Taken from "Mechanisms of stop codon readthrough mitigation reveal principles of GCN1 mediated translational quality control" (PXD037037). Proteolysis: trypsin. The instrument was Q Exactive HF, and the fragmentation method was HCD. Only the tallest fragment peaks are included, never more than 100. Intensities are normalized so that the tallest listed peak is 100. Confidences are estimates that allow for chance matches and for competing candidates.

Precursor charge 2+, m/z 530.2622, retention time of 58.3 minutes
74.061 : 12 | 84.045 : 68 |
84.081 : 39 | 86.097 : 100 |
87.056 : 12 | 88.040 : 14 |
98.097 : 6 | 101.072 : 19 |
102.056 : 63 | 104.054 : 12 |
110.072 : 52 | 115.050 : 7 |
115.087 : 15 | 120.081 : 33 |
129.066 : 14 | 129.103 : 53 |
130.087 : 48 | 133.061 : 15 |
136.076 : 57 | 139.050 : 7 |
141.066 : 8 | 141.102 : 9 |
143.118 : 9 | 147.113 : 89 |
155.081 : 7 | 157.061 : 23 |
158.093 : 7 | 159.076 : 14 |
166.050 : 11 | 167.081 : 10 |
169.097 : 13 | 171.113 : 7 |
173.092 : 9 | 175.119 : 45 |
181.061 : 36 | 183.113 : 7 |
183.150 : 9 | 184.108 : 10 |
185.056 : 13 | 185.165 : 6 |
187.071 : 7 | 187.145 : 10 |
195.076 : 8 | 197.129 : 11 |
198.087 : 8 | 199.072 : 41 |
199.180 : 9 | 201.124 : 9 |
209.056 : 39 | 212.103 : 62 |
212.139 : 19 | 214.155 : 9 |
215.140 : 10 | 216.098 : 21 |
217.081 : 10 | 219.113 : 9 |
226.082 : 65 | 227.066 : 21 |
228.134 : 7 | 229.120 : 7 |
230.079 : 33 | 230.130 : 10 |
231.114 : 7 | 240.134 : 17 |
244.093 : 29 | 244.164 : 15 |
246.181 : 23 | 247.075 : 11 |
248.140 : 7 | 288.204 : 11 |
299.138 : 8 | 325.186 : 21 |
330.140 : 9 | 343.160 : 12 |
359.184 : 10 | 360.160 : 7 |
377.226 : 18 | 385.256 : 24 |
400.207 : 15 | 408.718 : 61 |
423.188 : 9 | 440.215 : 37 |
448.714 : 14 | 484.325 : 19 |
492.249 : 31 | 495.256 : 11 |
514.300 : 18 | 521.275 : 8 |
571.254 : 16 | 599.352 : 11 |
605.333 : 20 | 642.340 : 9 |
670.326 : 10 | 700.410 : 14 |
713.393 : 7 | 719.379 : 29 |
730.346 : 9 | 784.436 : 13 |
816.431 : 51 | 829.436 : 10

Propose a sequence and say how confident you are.
ENPNIDMVK (99%)

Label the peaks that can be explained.
147.113 [y1] | 246.181 [y2] | 377.226 [y3] | 492.249 [y4] | 605.333 [y5] | 719.379 [y6] | 816.431 [y7] | 408.718 [y7²⁺] | 244.093 [b2] | 129.103 [y1-H2O] | 130.087 [y1-NH3] | 400.207 [y7-NH3²⁺] | 226.082 [b2-H2O] | 227.066 [b2-NH3] | 102.056 [a1] | 216.098 [a2] | 325.186 [internal-PNI] | 343.160 [internal-NID] | 360.160 [internal-IDM] | 440.215 [internal-PNID] | 571.254 [internal-PNIDM] | 670.326 [internal-PNIDMV] | 84.045 [imm(E-H2O)] | 84.081 [imm(K-NH3)] | 86.097 [imm(L/I)] | 87.056 [imm(N)] | 88.040 [imm(D)] | 104.054 [imm(M)]